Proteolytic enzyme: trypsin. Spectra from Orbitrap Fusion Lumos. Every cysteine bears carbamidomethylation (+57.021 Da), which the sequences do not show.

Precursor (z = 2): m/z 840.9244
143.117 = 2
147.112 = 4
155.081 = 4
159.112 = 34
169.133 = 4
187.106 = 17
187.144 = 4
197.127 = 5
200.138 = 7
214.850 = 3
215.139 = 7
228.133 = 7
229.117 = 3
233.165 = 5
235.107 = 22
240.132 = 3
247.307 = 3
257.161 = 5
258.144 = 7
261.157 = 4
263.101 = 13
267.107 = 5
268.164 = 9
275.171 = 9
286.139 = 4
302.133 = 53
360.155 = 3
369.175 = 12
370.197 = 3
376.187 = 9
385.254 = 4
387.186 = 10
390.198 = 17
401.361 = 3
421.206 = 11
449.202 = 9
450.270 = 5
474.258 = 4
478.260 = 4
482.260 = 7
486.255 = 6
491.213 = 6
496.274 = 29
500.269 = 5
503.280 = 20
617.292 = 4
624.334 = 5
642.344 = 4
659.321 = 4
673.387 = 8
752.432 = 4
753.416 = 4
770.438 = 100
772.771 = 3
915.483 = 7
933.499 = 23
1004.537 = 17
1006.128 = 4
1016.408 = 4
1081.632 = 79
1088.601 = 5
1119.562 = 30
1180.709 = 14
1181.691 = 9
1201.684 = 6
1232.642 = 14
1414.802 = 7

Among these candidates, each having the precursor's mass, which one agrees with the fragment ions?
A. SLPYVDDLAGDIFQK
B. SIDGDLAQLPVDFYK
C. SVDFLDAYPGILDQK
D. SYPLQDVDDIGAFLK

C; SVDFLDAYPGILDQK.

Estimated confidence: firm, 99%
Annotated peaks:
147.112 → y1
155.081 → internal PG
159.112 → a2
187.106 → b2
229.117 → internal LD
233.165 → internal FL-CO
235.107 → internal AY
257.161 → y2-H2O
258.144 → y2-NH3
261.157 → internal FL
263.101 → internal DF
268.164 → internal PGI
275.171 → y2
302.133 → b3
376.187 → internal DFL
390.198 → y3
421.206 → a4
449.202 → b4
486.255 → y4-NH3
491.213 → internal DFLD
496.274 → internal PGILD
503.280 → y4
624.334 → internal PGILDQ
673.387 → y6
752.432 → y7-H2O
753.416 → y7-NH3
770.438 → y7
915.483 → y8-H2O
933.499 → y8
1004.537 → y9
1119.562 → y10
1232.642 → y11